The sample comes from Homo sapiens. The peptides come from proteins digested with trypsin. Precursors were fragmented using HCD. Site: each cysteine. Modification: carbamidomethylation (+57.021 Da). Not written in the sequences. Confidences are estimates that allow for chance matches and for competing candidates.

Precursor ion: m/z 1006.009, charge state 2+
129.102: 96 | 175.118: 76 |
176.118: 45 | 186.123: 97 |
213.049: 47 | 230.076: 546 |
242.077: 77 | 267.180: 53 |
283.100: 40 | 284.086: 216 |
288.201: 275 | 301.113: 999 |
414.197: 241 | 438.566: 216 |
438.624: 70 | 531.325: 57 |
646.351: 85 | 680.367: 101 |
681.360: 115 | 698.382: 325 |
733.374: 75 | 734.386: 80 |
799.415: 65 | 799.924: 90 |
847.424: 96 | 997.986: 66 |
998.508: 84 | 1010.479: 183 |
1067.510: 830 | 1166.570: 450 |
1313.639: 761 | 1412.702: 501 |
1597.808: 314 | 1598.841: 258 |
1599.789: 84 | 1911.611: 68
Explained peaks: [(175.12, "y1 +R"), (288.20, "y2 +L"), (646.35, "y6"), (733.37, "y7 +S"), (847.42, "y8 +N"), (1010.48, "y9 +Y"), (1067.51, "y10 +G"), (1166.57, "y11 +V"), (1313.64, "y12 +F"), (1412.70, "y13 +V"), (1597.81, "y15 +GK"), (799.42, "y15^2+"), (230.08, "b2 +ND"), (301.11, "b3 +A"), (414.20, "b4 +I"), (698.38, "b7 +GKV"), (213.05, "b2-NH3"), (283.10, "b3-H2O"), (284.09, "b3-NH3"), (680.37, "b7-H2O"), (681.36, "b7-NH3"), (186.12, "internal-GK")]
Assignment: NDAIGKVFVGYNSTGAELR (99%)
Modifications: none; Monoisotopic mass: 2010.0171 Da; Observed mass: 2010.003 Da; Order taken from the database: N1-D2, G5-K6, T14-E17